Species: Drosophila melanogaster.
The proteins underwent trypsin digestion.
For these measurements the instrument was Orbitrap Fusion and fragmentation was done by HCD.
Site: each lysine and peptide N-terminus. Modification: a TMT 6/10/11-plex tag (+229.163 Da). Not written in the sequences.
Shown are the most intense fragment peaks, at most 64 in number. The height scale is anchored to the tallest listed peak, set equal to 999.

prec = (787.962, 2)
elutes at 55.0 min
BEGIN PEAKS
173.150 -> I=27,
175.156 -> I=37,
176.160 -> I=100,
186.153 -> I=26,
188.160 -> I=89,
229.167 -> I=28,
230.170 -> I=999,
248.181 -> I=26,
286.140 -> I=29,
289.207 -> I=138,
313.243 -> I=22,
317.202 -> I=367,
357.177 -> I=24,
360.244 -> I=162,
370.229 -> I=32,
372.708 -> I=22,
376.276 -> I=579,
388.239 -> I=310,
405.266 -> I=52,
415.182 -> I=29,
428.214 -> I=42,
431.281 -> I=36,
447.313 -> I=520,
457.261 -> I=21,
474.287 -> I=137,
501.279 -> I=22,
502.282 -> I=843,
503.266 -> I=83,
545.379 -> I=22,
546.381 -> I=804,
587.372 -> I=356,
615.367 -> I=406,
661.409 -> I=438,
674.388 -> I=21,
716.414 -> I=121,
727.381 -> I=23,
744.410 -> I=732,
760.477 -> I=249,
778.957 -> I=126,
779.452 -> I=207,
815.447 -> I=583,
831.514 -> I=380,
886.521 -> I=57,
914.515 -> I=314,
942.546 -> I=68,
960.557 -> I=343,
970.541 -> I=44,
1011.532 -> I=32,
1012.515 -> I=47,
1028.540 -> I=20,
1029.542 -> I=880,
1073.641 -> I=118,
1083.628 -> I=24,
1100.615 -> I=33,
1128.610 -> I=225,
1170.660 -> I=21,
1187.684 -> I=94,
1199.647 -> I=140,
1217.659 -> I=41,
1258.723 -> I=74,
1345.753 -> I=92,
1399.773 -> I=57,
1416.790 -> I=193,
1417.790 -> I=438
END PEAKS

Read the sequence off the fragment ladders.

The precursor ion (m/z 787.962, charge 2+) has a neutral mass of 1573.909 Da.

y-ion series, C-terminus onward, starting at 19.018 (water plus a proton):
y1 376.276: +357.258 = K(+229.16)
y2 447.313: +71.037 = A
y3 546.381: +99.068 = V
y4 661.409: +115.028 = D
y5 760.477: +99.068 = V
y6 831.514: +71.037 = A
y7 960.557: +129.043 = E
y8 1073.641: +113.084 = L/I
y9 1187.684: +114.043 = N
y10 1258.723: +71.039 = A
Taking the last y ion from MH+ leaves 316.19 = S with the terminal +229.16

Stepping through the b ions from the N-terminus, beginning from a proton (1.007):
b1 317.202: +316.195 = S with the terminal +229.16
b2 388.239: +71.037 = A
b3 502.282: +114.043 = N
b4 615.367: +113.085 = L/I
b5 744.410: +129.043 = E
b6 815.447: +71.037 = A
b7 914.515: +99.068 = V
b8 1029.542: +115.027 = D
b9 1128.610: +99.068 = V
b10 1199.647: +71.037 = A
From the final b ion to the whole peptide (MH+ minus water): 357.26 = K(+229.16)

Match: SANIEAVDVAK, calculated mass 1573.908 Da. Telling L from I takes more than these masses.

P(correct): 99%
Ions assigned: 230.170 tag ion; 286.140 internal AVD; 289.207 a1; 317.202 b1; 357.177 internal NIE; 360.244 a2; 370.229 b2-H2O; 376.276 y1; 388.239 b2; 415.182 internal EAVD; 428.214 internal ANIE; 447.313 y2; 474.287 a3; 502.282 b3; 546.381 y3; 587.372 a4; 615.367 b4; 661.409 y4; 716.414 a5; 727.381 b5-NH3; 744.410 b5; 760.477 y5; 778.957 parent-H2O 2+; 779.452 parent-NH3 2+; 815.447 b6; 831.514 y6; 886.521 a7; 914.515 b7; 942.546 y7-H2O; 960.557 y7; 1011.532 b8-H2O; 1012.515 b8-NH3; 1029.542 b8; 1073.641 y8; 1100.615 a9; 1128.610 b9; 1170.660 y9-NH3; 1187.684 y9; 1199.647 b10; 1258.723 y10